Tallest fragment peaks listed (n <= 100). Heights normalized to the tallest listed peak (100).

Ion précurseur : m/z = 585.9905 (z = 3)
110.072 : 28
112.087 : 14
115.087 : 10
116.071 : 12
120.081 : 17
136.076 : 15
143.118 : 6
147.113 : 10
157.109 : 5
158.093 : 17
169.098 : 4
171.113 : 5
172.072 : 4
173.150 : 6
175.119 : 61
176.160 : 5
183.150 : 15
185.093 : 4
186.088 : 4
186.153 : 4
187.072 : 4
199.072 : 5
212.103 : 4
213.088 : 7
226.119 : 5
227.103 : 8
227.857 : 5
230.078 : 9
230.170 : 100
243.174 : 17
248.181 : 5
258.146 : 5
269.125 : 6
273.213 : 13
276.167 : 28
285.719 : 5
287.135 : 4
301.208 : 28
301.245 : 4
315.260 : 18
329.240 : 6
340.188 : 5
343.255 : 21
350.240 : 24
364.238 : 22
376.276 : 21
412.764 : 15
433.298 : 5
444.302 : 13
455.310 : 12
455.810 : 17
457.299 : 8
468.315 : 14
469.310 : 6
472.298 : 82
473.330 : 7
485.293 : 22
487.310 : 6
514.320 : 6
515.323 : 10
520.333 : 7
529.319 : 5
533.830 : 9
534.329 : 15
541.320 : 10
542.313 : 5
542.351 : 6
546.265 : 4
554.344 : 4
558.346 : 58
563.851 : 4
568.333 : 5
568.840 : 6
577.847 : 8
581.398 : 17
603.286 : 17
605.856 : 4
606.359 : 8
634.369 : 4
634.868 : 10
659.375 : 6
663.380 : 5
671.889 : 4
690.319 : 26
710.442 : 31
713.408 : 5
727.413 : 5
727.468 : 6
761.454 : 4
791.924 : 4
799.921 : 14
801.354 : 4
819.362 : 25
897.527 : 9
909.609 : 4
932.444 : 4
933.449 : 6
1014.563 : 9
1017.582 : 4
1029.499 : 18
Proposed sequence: [+229.1629]-VRLEPIQ[+0.9840]SGGGQER
Estimated confidence: 0.99
Calculated monoisotopic mass: 1754.9478 Da; Precursor neutral mass: 1754.950 Da
Marked peaks: 112.087 is immonium R-17, 157.109 is y1-18, 158.093 is y1-17, 172.072 is internal GGG, 175.119 is y1, 230.170 is intact tag, 243.174 is b2^2, 287.135 is y2-17, 301.245 is a1, 329.240 is b1, 340.188 is internal LEP, 364.238 is b4^2, 412.764 is b5^2, 468.315 is b2-17, 469.310 is b6^2, 533.830 is b7^2, 546.265 is y5, 581.398 is b3-17, 603.286 is y6, 605.856 is b9^2, 634.369 is b10^2, 690.319 is y7, 710.442 is b4-17, 727.468 is b4, 801.354 is y8-18, 819.362 is y8, 932.444 is y9, 1029.499 is y10

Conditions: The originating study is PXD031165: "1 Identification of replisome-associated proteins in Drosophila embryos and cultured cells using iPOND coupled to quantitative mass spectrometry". The analysed material came from Drosophila melanogaster. Experimental condition: extract: iPOND streptavidin pull-down of EdU-labelled nascent chromatin; multiplexed conditions: EdU pulse and thymidine chase replicates. The protease used was trypsin. Frag. method: HCD.